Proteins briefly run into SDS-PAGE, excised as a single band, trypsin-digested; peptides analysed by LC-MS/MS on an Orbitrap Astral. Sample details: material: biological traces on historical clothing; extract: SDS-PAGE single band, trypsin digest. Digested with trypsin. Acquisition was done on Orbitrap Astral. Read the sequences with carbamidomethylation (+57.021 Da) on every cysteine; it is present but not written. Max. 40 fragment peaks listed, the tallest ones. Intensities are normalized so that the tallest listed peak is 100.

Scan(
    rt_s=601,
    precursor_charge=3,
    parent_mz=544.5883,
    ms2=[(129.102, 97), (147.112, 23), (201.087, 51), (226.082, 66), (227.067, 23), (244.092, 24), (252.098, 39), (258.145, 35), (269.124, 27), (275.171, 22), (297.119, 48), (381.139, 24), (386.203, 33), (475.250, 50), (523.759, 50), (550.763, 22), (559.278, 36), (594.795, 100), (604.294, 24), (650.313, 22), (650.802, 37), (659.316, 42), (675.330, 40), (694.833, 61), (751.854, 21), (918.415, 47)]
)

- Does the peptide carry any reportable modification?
  No, none.

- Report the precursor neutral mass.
  With 1.00728 as the proton mass, (m/z − 1.00728) × 3 = 1630.743 Da.

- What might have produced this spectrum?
  ENAEAAKDQAEAEQK
Chance of being right: 99%

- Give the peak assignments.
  [(147.112, "y1 +K"), (275.171, "y2 +Q"), (475.250, "y4 +AE"), (604.294, "y5 +E"), (675.330, "y6 +A"), (918.415, "y8 +DQ"), (523.759, "y9++ +K"), (559.278, "y10++ +A"), (594.795, "y11++ +A"), (659.316, "y12++ +E"), (694.833, "y13++ +A"), (751.854, "y14++ +N"), (244.092, "b2 +EN"), (129.102, "y1-H2O"), (258.145, "y2-NH3"), (386.203, "y3-H2O"), (550.763, "y10-NH3++"), (650.313, "y12-H2O++"), (650.802, "y12-NH3++"), (226.082, "b2-H2O"), (227.067, "b2-NH3"), (297.119, "b3-H2O"), (201.087, "internal-AE")]

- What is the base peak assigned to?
  m/z 594.795 corresponds to y11++, i.e. the last 11 residues (AAKDQAEAEQK), charge 2+.